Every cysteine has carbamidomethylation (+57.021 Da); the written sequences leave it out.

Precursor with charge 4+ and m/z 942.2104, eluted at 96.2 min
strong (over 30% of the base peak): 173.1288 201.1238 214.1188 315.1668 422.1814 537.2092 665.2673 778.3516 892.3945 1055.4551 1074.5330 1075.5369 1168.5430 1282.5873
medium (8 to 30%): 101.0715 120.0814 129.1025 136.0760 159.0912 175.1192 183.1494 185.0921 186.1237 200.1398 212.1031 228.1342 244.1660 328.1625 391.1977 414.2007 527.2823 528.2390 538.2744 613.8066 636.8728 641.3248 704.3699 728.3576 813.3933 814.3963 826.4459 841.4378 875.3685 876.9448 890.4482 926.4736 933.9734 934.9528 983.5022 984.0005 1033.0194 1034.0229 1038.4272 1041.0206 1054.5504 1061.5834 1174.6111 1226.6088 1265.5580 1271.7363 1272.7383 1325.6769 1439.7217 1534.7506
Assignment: GTVNPSTGALPFQSLMVADLGDVNVNLYNLQDSCR, highly likely
PTMs: only the fixed ones
Elemental formula: C161H257N45O55S2
Theoretical neutral mass: 3764.8138 Da
Error: -0.3 ppm
Intensity explained: 43%
Backbone bonds with an ion: 9 of 34
Protein match: Guanidino acid hydrolase, mitochondrial (AGMAT, Q9BSE5)
Position in protein: 105-139
Observed mass: 3764.812 Da
Stretches of unproven order: G1-V25, S33-C34
Labelled peaks: y1 = 175.1192 | y3 = 422.1814 | y4 = 537.2092 | y5 = 665.2673 | y6 = 778.3516 | y7 = 892.3945 | y8 = 1055.4551 | y9 = 1168.5430 | y10 = 1282.5873 | y7-NH3 = 875.3685 | y8-NH3 = 1038.4272 | y10-NH3 = 1265.5580 | internal TVN = 315.1668 | internal NVN = 328.1625 | internal NLY = 391.1977 | internal PSTGA = 414.2007 | internal PSTGAL = 527.2823 | imm Q = 101.0715 | imm F = 120.0814 | imm Y = 136.0760

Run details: Sample from Homo sapiens. Recorded for this sample: material: liver tissue; method: LC-MS/MS, Q Exactive HF. Fragmented by HCD.